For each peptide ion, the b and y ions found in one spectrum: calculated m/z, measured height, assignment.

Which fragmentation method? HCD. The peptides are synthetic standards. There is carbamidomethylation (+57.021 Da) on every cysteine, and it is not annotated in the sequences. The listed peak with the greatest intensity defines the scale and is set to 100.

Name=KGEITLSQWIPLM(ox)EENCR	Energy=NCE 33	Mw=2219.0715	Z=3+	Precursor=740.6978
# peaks
(175.119,24%) y1
(335.150,2%) y2
(427.660,3%) y6^2
(428.250,9%) b4
(449.193,11%) y3
(484.202,6%) y7^2
(522.280,10%) b9^2
(529.298,8%) b5
(532.729,93%) y8^2
(578.235,12%) y4
(589.271,5%) y9^2
(627.348,2%) b11^2
(642.382,18%) b6
(707.278,22%) y5
(729.414,11%) b7
(854.313,26%) y6
(857.473,86%) b8
(967.397,10%) y7
(1043.552,56%) b9
(1064.450,100%) y8
(1156.636,14%) b10

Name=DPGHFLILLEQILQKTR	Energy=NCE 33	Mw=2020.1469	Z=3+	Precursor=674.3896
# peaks
(175.119,11%) y1
(213.087,6%) b2
(270.108,1%) b3
(276.167,15%) y2
(323.206,13%) y5^2
(379.748,9%) y6^2
(390.706,2%) b7^2
(404.262,24%) y3
(407.167,7%) b4
(443.777,7%) y7^2
(447.248,15%) b8^2
(503.790,10%) b9^2
(508.298,12%) y8^2
(532.320,49%) y4
(554.236,8%) b5
(564.840,12%) y9^2
(568.311,9%) b10^2
(621.382,15%) y10^2
(632.340,1%) b11^2
(645.404,100%) y5
(667.320,23%) b6
(677.924,15%) y11^2
(734.466,16%) y12^2
(758.488,53%) y6
(780.404,41%) b7
(808.001,27%) y13^2
(876.530,10%) y14^2
(886.547,46%) y7
(893.488,45%) b8
(905.041,9%) y15^2
(1006.572,16%) b9
(1015.589,47%) y8
(1128.674,25%) y9
(1135.615,10%) b10
(1241.758,10%) y10
(1263.673,5%) b11
(1354.842,1%) y11

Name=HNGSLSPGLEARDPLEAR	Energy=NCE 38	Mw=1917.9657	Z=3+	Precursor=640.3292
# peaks
(175.119,22%) y1
(246.156,52%) y2
(252.109,33%) b2
(309.131,2%) b3
(375.199,3%) y3
(396.163,3%) b4
(464.254,15%) y8^2
(488.283,1%) y4
(509.247,2%) b5
(528.775,2%) y9^2
(585.336,100%) y5
(596.279,3%) b6
(613.828,2%) y11^2
(662.354,12%) y12^2
(700.362,5%) y6
(705.870,8%) y13^2
(750.353,3%) b8
(762.412,6%) y14^2
(805.928,5%) y15^2
(834.439,25%) y16^2
(891.461,32%) y17^2
(927.501,1%) y8

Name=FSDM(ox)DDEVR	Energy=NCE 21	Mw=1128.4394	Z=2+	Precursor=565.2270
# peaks
(175.119,22%) y1
(235.108,67%) b2
(274.187,32%) y2
(350.135,18%) b3
(390.663,4%) y6^2
(403.230,13%) y3
(448.177,63%) y7^2
(491.693,56%) y8^2
(497.170,14%) b4
(518.257,20%) y4
(612.197,11%) b5
(633.284,31%) y5
(727.224,7%) b6
(780.319,27%) y6
(856.267,11%) b7
(895.346,100%) y7
(955.335,7%) b8
(982.378,53%) y8

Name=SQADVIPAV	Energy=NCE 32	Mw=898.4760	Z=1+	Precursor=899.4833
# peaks
(189.123,4%) y2
(216.098,60%) b2
(286.176,78%) y3
(287.135,24%) b3
(399.260,21%) y4
(402.162,100%) b4
(501.230,100%) b5
(614.314,18%) b6

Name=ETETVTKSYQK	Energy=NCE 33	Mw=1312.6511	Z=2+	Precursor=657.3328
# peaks
(147.113,24%) y1
(231.098,34%) b2
(275.171,13%) y2
(360.140,9%) b3
(377.708,3%) y6^2
(427.243,5%) y7^2
(438.235,15%) y3
(461.188,8%) b4
(477.766,15%) y8^2
(525.267,44%) y4
(542.288,11%) y9^2
(560.256,3%) b5
(592.812,20%) y10^2
(653.362,30%) y5
(661.304,2%) b6
(754.409,100%) y6
(853.478,46%) y7
(876.431,4%) b8
(954.525,54%) y8
(1039.494,3%) b9
(1083.568,31%) y9
(1167.553,3%) b10
(1184.616,3%) y10

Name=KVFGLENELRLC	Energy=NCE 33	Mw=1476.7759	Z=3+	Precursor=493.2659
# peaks
(179.048,47%) y1
(228.171,9%) b2
(281.163,2%) y4^2
(292.133,23%) y2
(375.239,11%) b3
(432.261,34%) b4
(448.234,82%) y3
(459.240,2%) b8^2
(545.345,49%) b5
(561.318,100%) y4
(593.833,4%) b10^2
(674.387,15%) b6
(690.360,30%) y5
(788.430,9%) b7
(804.403,34%) y6
(933.446,4%) y7

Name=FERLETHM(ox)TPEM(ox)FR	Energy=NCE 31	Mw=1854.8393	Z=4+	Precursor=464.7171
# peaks
(175.119,39%) y1
(235.115,3%) y3^2
(277.118,2%) b2
(305.156,16%) b7^3
(322.187,91%) y2
(338.177,4%) b5^2
(348.163,19%) y5^2
(354.168,20%) b8^3
(387.850,17%) b9^3
(433.219,27%) b3
(457.230,76%) b7^2
(469.223,79%) y3
(530.748,75%) b8^2
(546.303,24%) b4
(570.264,9%) y13^3
(581.271,100%) b9^2
(598.265,24%) y4
(629.798,7%) b10^2
(675.346,24%) b5
(694.319,22%) b11^2
(695.318,35%) y5
(776.394,24%) b6
(796.366,3%) y6
(913.453,18%) b7